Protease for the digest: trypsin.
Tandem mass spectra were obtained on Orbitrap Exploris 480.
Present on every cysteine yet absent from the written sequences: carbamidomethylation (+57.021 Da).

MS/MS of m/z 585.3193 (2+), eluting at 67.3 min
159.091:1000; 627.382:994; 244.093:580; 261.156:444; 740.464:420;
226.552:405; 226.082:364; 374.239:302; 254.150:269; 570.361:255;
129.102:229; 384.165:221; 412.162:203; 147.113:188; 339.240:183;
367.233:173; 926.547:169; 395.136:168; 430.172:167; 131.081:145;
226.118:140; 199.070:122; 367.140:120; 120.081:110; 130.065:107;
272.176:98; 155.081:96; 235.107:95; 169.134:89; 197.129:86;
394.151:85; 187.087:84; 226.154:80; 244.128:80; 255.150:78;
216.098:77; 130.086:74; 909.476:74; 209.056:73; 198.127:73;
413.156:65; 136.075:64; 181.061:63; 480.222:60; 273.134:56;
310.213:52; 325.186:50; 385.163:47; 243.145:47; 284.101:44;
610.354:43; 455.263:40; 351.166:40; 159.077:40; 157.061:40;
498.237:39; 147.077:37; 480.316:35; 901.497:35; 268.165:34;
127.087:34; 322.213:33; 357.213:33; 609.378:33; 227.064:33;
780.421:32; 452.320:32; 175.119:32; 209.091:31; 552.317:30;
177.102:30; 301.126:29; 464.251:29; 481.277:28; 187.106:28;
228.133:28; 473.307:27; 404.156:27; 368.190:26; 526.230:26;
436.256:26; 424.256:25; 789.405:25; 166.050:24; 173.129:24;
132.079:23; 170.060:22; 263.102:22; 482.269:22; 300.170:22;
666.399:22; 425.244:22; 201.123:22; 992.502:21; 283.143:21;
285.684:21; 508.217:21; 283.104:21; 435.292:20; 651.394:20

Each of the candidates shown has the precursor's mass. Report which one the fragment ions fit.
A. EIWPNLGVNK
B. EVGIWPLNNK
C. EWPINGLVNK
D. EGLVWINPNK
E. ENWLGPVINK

It's E: ENWLGPVINK. How many b and y ions does each candidate match? 4 for A, 3 for B, 4 for C, 3 for D and 12 for E.

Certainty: very strong, 99%
What each peak is:
127.087 → int. GP-28
129.102 → y1-18
130.086 → y1-17
147.113 → y1
155.081 → int. GP
159.091 → W immonium
169.134 → int. PV-28
197.129 → int. PV
216.098 → a2
226.082 → b2-18
227.064 → b2-17
228.133 → int. IN
243.145 → y2-18
244.093 → b2
244.128 → y2-17
254.150 → int. GPV
261.156 → y2
268.165 → int. LGP
272.176 → int. WL-28
273.134 → int. NW-28
285.684 → y5(2+)
300.170 → int. WL
301.126 → int. NW
310.213 → int. PVI
357.213 → y3-17
367.233 → int. LGPV
374.239 → y3
412.162 → b3-18
424.256 → int. PVIN
430.172 → b3
455.263 → y8-17(2+)
473.307 → y4
526.230 → b4-17
570.361 → y5
610.354 → y6-17
627.382 → y6
740.464 → y7
909.476 → b8
926.547 → y8